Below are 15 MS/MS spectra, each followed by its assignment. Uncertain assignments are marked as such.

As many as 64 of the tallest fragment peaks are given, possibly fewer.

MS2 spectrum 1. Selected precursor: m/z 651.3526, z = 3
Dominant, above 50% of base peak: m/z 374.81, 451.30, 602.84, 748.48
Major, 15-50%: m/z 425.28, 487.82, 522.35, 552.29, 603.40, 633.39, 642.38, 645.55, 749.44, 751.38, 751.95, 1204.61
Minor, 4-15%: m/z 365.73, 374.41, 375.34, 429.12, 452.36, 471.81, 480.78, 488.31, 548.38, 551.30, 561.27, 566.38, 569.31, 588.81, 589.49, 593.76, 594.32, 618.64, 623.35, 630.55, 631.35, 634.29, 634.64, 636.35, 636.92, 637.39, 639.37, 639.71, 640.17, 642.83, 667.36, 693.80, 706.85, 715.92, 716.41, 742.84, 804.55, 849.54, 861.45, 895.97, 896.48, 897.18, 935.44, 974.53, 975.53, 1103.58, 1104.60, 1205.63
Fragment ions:
mz,ion
451.30,y1 +K(+304.21)
522.35,y2 +A
748.48,y4 +PE
374.81,y4 2+
849.54,y5 +T
425.28,y5 2+
636.35,b3 +(+304.21)-N(+0.98)SE
804.55,b5 +PA
861.45,b6 +G
974.53,b7 +L
487.82,b7 2+
1103.58,b8 +E
552.29,b8 2+
1204.61,b9 +T
602.84,b9 2+
715.92,b11 2+ +PE
751.38,b12 2+ +A
633.39,y3-H2O
642.38,b10-H2O 2+
706.85,b11-H2O 2+
645.55,precursor-H2O 3+
452.36,y1 13C
634.29,y3-H2O 13C
749.44,y4 13C
975.53,b7 13C
1104.60,b8 13C
1205.63,b9 13C
Potential peptides:
  (+304.21)-N(+0.98)SEPAGLETPEAK(+304.21), probable, 90%
Precursor mass error: -1.8 ppm
Cleavages seen: 8 of 12

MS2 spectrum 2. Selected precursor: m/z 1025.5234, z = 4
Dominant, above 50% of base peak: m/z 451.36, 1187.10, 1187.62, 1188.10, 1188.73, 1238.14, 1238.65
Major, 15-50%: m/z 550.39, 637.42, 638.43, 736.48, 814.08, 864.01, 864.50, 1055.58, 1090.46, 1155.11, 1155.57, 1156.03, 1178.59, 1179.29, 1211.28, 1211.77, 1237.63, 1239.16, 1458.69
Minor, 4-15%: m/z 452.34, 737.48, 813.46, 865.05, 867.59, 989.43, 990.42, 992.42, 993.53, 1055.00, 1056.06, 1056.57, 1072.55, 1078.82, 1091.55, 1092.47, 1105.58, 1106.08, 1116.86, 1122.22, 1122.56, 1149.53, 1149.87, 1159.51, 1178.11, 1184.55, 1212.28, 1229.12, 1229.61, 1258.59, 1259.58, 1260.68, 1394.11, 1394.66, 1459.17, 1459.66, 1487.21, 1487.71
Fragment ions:
mz,ion
451.36,y1 +K(+304.21)
550.39,y2 +V
637.42,y3 +S
736.48,y4 +V
867.59,y5 +M
1184.55,y8 +GPY
813.46,y12 2+
864.01,y13 2+ +T
1211.77,b9
1055.00,b18 2+
1105.58,b19 2+ +T
1187.10,b20 2+ +Y
1237.63,b21 2+ +T
1458.69,b25 2+
1487.21,b26 2+ +G
1155.57,y18-H2O 2+
1178.11,b20-H2O 2+
452.34,y1 13C
638.43,y3 13C
737.48,y4 13C
Potential peptides:
  (+304.21)-GLVEPVNVVDN(+0.98)GDGTHTVTYTPSQEGPYMVSVK(+304.21), probable, 85%
  (+304.21)-GLVEPVN(+0.98)VVDNGDGTHTVTYTPSQEGPYMVSVK(+304.21), unlikely, 5%
Positional isomers that this scan does not fully resolve.
Precursor mass error: -2.6 ppm
Cleavages seen: 12 of 32

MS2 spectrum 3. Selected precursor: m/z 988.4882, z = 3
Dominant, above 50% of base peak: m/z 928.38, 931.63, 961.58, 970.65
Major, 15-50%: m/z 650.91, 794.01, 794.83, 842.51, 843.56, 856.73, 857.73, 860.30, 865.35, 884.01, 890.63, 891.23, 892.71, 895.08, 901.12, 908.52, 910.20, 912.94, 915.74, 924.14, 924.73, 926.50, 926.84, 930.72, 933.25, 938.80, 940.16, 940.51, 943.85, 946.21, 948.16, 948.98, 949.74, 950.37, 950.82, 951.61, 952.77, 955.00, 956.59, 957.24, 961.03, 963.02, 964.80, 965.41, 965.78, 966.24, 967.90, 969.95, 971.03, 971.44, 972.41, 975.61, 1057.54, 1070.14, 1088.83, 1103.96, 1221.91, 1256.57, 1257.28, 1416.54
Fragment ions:
mz,ion
860.30,b5
975.61,b6 +D
1416.54,b10
794.01,b12 2+ +GI
Potential peptides:
  (+304.21)-M(+15.99)SSSFDRMGPGIGAILERSIDMDR at M+2, unlikely, 30%
  (+304.21)-MSSSFDRM(+15.99)GPGIGAILERSIDMDR at M+2, unlikely, 5%
  anything else, likely, 65%
Positional isomers that this scan does not fully resolve.

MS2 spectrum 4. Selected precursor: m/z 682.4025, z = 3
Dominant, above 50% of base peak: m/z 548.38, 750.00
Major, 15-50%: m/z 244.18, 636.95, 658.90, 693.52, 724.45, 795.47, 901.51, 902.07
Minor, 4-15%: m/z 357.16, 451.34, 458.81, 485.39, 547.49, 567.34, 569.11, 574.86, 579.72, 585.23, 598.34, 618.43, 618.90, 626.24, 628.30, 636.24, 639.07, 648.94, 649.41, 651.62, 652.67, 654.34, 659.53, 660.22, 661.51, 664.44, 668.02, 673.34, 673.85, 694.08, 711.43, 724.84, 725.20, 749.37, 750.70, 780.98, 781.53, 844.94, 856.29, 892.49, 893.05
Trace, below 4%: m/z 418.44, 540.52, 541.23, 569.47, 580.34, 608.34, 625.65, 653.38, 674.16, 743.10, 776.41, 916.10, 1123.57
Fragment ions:
mz,ion
244.18,y2 +PQ
357.16,y3 +L
485.39,y4 +Q
598.34,y5 +L
711.43,y6 +L
795.47,b4
892.49,b5 +P
574.86,b8 2+ +AGQ
618.43,b9 2+ +S
668.02,b10 2+ +V
724.45,b11 2+ +L
780.98,b12 2+ +L
844.94,b13 2+ +Q
901.51,b14 2+ +L
580.34,y5-H2O
693.52,y6-H2O
664.44,b3-H2O
658.90,b10-H2O 2+
654.34,a3
Potential peptides:
  (+304.21)-ITYLPAGQSVLLQLPQ, probable, 90%
Precursor mass error: -1.8 ppm
Cleavages seen: 9 of 15

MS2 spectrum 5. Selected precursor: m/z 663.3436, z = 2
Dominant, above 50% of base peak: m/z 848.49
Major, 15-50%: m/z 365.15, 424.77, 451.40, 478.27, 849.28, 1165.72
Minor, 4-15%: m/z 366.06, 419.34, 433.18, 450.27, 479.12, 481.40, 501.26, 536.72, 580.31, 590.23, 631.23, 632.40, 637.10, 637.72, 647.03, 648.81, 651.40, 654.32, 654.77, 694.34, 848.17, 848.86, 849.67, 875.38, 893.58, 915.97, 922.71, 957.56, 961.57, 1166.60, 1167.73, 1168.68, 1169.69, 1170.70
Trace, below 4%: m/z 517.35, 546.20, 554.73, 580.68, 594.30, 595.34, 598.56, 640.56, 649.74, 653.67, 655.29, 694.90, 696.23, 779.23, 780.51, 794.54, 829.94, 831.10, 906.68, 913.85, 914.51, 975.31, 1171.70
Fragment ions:
mz,ion
451.40,y1 +K(+304.21)
580.31,y2 +E
694.34,y3 +N
848.49,y5 +PG
424.77,y5 2+
961.57,y6 +L
481.40,y6 2+
1165.72,y8 +GF
365.15,b3 +C(+57.02)GF
478.27,b4 +L
875.38,b8
450.27,a4
654.32,precursor-H2O 2+
366.06,b3 13C
479.12,b4 13C
1166.60,y8 13C
Potential peptides:
  C(+57.02)GFLPGNEK(+304.21), confident, 99%
Precursor mass error: -3.3 ppm
Cleavages seen: 6 of 8

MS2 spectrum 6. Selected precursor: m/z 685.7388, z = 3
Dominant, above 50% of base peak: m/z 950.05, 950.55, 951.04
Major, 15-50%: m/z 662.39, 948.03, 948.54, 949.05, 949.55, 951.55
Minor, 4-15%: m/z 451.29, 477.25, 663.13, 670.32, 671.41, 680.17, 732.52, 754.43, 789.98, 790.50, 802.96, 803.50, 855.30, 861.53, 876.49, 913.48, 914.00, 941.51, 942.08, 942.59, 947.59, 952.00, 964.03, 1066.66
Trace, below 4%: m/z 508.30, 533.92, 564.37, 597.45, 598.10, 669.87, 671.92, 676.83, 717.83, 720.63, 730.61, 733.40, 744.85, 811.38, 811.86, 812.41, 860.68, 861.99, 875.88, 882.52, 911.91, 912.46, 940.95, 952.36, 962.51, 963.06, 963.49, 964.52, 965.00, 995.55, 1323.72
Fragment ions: -
Potential peptides: unassigned

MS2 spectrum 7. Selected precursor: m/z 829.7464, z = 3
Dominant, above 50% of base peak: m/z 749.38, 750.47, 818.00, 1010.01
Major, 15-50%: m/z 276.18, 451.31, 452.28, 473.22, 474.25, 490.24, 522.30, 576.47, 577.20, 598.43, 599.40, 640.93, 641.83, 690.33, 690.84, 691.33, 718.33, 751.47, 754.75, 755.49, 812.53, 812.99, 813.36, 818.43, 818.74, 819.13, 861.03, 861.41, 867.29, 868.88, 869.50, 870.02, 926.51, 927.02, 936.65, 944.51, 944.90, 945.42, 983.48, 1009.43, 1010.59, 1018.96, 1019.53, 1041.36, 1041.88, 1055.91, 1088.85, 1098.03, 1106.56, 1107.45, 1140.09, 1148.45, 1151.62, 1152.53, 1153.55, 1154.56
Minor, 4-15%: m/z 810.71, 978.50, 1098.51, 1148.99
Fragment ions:
mz,ion
276.18,y2 +TR
749.38,y6
1106.56,y9 +EDL
810.71,y14 2+
1041.88,y18 2+
1151.62,b8
640.93,b9 2+ +E
690.84,b10 2+ +V
754.75,b11 2+ +E
812.53,b12 2+ +D
868.88,b13 2+ +L
1107.45,y9 13C
Potential peptides:
  (+304.21)-VMEMADGIEVEDLPQFTTR at M+2, likely, 70%
  anything else, unlikely, 30%

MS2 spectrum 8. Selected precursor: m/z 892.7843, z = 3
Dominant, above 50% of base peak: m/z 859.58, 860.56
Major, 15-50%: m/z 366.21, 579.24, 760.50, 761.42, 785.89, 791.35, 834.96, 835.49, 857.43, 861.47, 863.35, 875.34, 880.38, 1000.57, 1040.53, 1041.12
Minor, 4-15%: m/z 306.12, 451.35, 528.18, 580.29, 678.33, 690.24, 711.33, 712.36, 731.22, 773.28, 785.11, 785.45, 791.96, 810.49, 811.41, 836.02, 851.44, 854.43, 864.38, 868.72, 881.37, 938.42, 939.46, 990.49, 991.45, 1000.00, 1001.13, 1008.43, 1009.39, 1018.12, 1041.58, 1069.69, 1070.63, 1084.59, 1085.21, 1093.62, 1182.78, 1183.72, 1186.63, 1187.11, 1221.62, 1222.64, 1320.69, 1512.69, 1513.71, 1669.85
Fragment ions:
mz,ion
306.12,y3 +SEA
579.24,y6 +SGE
678.33,y7 +V
880.38,y9 +N(+0.98)S
1008.43,y10 +Q
760.50,b4
859.58,b5 +V
1069.69,b7 +PI
1182.78,b8 +L
785.89,b11 2+ +EEE
834.96,b12 2+ +V
1000.00,b15 2+ +QN(+0.98)S
863.35,y9-NH3
990.49,y10-H2O
939.46,b6-NH3
1040.53,b16-H2O 2+
580.29,y6 13C
761.42,b4 13C
860.56,b5 13C
864.38,y9-NH3 13C
881.37,y9 13C
1009.39,y10 13C
Potential peptides:
  (+304.21)-DNLIVPILEEEVQN(+0.98)SVSGESEA, probable, 85%
  anything else, unlikely, 15%
Precursor mass error: -1.5 ppm
Cleavages seen: 10 of 21

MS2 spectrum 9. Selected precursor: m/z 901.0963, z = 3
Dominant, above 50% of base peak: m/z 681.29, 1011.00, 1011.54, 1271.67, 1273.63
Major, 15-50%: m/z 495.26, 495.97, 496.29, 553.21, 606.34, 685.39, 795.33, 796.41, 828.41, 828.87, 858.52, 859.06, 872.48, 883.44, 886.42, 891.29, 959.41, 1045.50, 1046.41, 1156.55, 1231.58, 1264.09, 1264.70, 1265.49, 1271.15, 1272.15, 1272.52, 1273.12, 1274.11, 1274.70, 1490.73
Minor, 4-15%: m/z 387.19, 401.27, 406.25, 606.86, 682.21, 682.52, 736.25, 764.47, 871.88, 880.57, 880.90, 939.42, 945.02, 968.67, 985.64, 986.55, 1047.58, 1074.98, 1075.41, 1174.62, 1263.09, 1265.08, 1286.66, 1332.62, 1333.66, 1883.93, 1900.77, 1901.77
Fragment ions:
mz,ion
553.21,y4
681.29,y5 +Q
796.41,y6 +N(+0.98)
959.41,y7 +Y
1046.41,y8 +S
1174.62,y9 +Q
1231.58,y10 +G
1332.62,y11 +T
1490.73,y13 +GT
859.06,y15 2+ +PE
1900.77,y17 +PS
401.27,b5 2+
985.64,b7 +PS
606.34,b9 2+ +PE
685.39,b11 2+ +GT
764.47,b13 2+ +TG
828.87,b14 2+ +Q
871.88,b15 2+ +S
1011.00,b17 2+ +YN(+0.98)
1074.98,b18 2+ +Q
1264.09,b21 2+ +YSQ
1156.55,b19 2+ or y9-H2O
682.21,y5 13C
1047.58,y8 13C
1333.66,y11 13C
1901.77,y17 13C
Potential peptides:
  (+304.21)-RPGGEPSPEGTTGQSYN(+0.98)QYSQR, confident, 98%
Precursor mass error: -1.1 ppm
Cleavages seen: 12 of 21

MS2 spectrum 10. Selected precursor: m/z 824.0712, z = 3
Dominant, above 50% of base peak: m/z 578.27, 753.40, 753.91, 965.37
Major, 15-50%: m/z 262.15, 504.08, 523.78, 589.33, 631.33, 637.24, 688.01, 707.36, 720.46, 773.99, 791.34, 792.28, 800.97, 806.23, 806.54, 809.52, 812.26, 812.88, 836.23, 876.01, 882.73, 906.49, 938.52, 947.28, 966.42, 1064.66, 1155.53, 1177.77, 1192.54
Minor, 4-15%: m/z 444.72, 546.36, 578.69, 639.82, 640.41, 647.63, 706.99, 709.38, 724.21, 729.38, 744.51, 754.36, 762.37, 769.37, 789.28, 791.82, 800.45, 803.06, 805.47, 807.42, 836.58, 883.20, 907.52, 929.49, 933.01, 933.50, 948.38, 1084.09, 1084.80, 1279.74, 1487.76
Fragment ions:
mz,ion
578.27,y4
707.36,y5 +E
836.23,y6 +E
965.37,y7 +E
1192.54,y9 +NI
647.63,y10 2+ +T
876.01,y15 2+
546.36,b2 +(+304.21)-QL
720.46,b4 +SS
906.49,b6 +SV
1064.66,b8 +TG
1177.77,b9 +L
589.33,b9 2+
639.82,b10 2+ +T
753.91,b12 2+ +NI
882.73,b14 2+ +EE
947.28,b15 2+ +E
1084.09,b17 2+ +NC(+57.02)
773.99,y13-H2O 2+
688.01,b11-H2O 2+
744.51,b12-H2O 2+
907.52,b6 13C
966.42,y7 13C
Potential peptides:
  (+304.21)-QLSSSVTGLTNIEEENC(+57.02)Q(+0.98)R, possible, 50%
  (+304.21)-QLSSSVTGLTNIEEEN(+0.98)C(+57.02)QR, possible, 50%
Positional isomers that this scan does not fully resolve.

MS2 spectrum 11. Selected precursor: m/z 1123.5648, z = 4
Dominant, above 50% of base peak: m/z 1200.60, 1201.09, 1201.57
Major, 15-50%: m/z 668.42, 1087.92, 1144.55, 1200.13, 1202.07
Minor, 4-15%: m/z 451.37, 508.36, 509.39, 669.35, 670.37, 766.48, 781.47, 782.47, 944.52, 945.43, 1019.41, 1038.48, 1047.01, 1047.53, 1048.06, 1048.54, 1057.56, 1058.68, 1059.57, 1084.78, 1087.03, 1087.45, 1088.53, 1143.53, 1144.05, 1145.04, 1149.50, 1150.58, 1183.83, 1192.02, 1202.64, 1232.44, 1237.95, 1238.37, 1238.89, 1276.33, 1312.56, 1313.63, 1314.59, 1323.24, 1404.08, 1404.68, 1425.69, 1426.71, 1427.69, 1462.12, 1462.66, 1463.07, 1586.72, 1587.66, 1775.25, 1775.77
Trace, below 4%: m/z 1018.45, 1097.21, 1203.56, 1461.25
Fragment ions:
mz,ion
451.37,y1 +K(+304.21)
508.36,y2 +G
668.42,y3 +C(+57.02)
781.47,y4 +L
944.52,y5 +Y
1057.56,y6 +I
1047.53,y15 2+
1238.37,y19 2+
1087.03,b17 2+
1144.05,b18 2+ +L
1200.13,b19 2+ +L
1461.25,b23 2+
1201.09,y18-H2O 2+ or y18-NH3 2+
1313.63,b21-NH3 2+ or b21-H2O 2+
509.39,y2 13C
669.35,y3 13C
782.47,y4 13C
945.43,y5 13C
1058.68,y6 13C
Potential peptides:
  (+304.21)-NMQEPIALHEMDTSN(+0.98)GVLLPFYDPDTSIIYLC(+57.02)GK(+304.21), likely, 75%
  (+304.21)-N(+0.98)MQEPIALHEMDTSNGVLLPFYDPDTSIIYLC(+57.02)GK(+304.21), unlikely, 10%
  anything else, unlikely, 15%
Positional isomers that this scan does not fully resolve.

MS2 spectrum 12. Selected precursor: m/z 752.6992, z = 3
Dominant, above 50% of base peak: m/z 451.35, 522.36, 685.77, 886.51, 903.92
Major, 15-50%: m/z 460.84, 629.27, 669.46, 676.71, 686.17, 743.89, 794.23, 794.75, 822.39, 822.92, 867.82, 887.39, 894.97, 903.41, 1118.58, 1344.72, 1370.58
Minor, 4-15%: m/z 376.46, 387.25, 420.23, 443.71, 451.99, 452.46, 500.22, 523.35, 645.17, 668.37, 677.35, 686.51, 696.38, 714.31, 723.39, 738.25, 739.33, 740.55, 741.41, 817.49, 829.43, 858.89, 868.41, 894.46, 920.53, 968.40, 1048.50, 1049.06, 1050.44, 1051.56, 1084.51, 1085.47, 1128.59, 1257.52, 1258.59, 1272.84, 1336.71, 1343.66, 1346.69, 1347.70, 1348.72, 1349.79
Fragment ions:
mz,ion
451.35,y1 +K(+304.21)
522.36,y2 +A
669.46,y3 +F
829.43,y4 +C(+57.02)
886.51,y5 +G
645.17,y8 2+ +C(+57.02)EI
739.33,b4
968.40,b6 +N(+0.98)N
1257.52,b8 +C(+57.02)E
629.27,b8 2+
1370.58,b9 +I
685.77,b9 2+
714.31,b10 2+ +G
867.82,b12 2+ +C(+57.02)F
903.41,b13 2+ +A
858.89,b12-H2O 2+
894.46,b13-H2O 2+
1128.59,y7 or b7
523.35,y2 13C
887.39,y5 13C
1258.59,b8 13C
Potential peptides:
  (+304.21)-ASFEN(+0.98)NC(+57.02)EIGC(+57.02)FAK(+304.21), possible, 50%
  (+304.21)-ASFENN(+0.98)C(+57.02)EIGC(+57.02)FAK(+304.21), possible, 45%
Positional isomers that this scan does not fully resolve.

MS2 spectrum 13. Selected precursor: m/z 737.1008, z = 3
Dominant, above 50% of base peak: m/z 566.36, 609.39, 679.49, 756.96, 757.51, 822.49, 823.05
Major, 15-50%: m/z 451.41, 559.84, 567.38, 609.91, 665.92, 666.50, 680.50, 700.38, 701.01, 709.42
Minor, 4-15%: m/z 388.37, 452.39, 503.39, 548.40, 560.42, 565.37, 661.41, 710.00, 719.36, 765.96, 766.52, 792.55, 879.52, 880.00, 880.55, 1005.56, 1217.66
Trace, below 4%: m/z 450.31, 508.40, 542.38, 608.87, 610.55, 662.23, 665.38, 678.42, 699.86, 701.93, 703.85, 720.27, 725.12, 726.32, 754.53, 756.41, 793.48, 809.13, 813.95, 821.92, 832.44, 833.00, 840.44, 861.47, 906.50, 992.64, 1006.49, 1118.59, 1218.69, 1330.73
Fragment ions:
mz,ion
451.41,y1 +K(+304.21)
566.36,y2 +D
679.49,y3 +L
792.55,y4 +L
879.52,y5 +S
992.64,y6 +L
906.50,b6
1005.56,b7 +V
503.39,b7 2+
1118.59,b8 +L
559.84,b8 2+
1217.66,b9 +V
609.39,b9 2+
1330.73,b10 +L
665.92,b10 2+
709.42,b11 2+ +S
765.96,b12 2+ +L
822.49,b13 2+ +L
880.00,b14 2+ +D
548.40,y2-H2O
661.41,y3-H2O
832.44,b5-NH3
700.38,b11-H2O 2+
756.96,b12-H2O 2+
452.39,y1 13C
567.38,y2 13C
662.23,y3-H2O 13C
680.50,y3 13C
793.48,y4 13C
1006.49,b7 13C
1218.69,b9 13C
Potential peptides:
  (+304.21)-SDQVN(+0.98)GVLVLSLLDK(+304.21), probable, 95%
Precursor mass error: -2.6 ppm
Cleavages seen: 9 of 14

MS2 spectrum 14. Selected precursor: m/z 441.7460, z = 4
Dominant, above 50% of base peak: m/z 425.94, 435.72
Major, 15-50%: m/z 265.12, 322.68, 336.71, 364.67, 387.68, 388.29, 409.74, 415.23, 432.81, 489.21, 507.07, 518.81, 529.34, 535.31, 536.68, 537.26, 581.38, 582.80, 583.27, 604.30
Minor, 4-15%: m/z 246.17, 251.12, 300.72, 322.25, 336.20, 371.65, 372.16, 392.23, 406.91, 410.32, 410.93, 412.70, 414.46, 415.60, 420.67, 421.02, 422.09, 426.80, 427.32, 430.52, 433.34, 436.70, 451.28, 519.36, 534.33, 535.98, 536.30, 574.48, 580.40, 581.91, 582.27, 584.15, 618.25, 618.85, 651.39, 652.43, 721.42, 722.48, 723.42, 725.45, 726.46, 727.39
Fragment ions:
mz,ion
246.17,y2 +AR
489.21,y4 +EN
604.30,y5 +N(+0.98)
518.81,y6 2+ +K(+304.21)
582.80,y7 2+ +Q
392.23,b1 +(+304.21)-S
529.34,b2 +H
300.72,b3 2+ +A
387.68,b5 3+ +QK(+304.21)
425.94,b6 3+ +N(+0.98)
Potential peptides:
  (+304.21)-SHAQK(+304.21)N(+0.98)ENAR, probable, 90%
  (+304.21)-SHAQK(+304.21)NEN(+0.98)AR, unlikely, 5%
Positional isomers that this scan does not fully resolve.
Precursor mass error: -1.3 ppm
Cleavages seen: 7 of 9

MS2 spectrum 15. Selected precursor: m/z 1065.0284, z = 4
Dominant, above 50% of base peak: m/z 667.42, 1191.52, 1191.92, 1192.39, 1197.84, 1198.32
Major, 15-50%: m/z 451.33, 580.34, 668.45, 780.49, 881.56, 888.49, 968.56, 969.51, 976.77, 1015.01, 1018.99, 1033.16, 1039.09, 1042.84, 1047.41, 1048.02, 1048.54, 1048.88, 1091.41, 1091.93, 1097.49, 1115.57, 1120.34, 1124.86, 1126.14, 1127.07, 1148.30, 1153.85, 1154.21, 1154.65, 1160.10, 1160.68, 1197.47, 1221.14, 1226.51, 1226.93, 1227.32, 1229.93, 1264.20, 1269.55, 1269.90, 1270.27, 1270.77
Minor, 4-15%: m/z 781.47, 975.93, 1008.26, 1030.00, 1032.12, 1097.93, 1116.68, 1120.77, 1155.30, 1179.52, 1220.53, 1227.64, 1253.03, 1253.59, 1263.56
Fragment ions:
mz,ion
451.33,y1 +K(+304.21)
580.34,y2 +E
667.42,y3 +S
780.49,y4 +I
881.56,y5 +T
968.56,y6 +S
1115.57,y7 +F
1097.49,y15 2+
1032.12,b14 2+
1179.52,b16 2+ +YM
1253.03,b17 2+ +F
1126.14,b24 3+
1197.47,b26 3+ +TI
1226.51,b27 3+ +S
1269.55,b28 3+ +E
668.45,y3 13C
969.51,y6 13C
1116.68,y7 13C
Potential peptides:
  (+304.21)-K(+304.21)SDGVHTVETEVGDYMFC(+57.02)FDNTFSTISEK(+304.21) at M+1, probable, 95%
Cleavages seen: 10 of 28

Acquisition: This sample is of Homo sapiens origin. Sample conditions: material: cultured cells; mixed conditions: mesothelioma patient-derived cell lines 7T, 8T, 13T and healthy primary control cells. Peptides were produced with trypsin as the protease. Mass spectrometer Orbitrap Fusion Lumos, fragmentation CID. Low-resolution MS/MS; allow 0.5 m/z on fragment masses.